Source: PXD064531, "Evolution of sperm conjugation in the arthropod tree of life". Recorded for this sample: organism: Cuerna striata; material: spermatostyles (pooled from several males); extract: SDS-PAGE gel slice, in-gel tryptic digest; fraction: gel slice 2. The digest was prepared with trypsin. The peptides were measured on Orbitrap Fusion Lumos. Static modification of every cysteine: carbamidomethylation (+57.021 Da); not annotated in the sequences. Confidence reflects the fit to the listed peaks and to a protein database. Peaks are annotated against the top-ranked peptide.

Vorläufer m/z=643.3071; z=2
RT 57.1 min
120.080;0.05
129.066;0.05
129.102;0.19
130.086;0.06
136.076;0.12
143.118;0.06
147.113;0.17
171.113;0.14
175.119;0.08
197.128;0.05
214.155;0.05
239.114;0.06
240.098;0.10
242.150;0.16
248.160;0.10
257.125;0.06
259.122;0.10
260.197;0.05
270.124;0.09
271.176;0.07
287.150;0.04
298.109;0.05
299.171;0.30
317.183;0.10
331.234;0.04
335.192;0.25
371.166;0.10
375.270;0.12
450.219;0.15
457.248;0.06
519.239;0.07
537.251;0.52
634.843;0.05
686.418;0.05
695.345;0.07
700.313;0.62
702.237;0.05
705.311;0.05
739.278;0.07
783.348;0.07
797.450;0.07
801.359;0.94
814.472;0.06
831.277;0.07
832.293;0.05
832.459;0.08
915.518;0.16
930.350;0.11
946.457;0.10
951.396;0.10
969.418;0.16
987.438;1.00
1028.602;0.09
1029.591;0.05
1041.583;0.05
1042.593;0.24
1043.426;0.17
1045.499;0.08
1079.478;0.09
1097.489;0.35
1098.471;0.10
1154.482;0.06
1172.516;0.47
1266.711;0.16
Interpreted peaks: none
Interpretation: no reliable match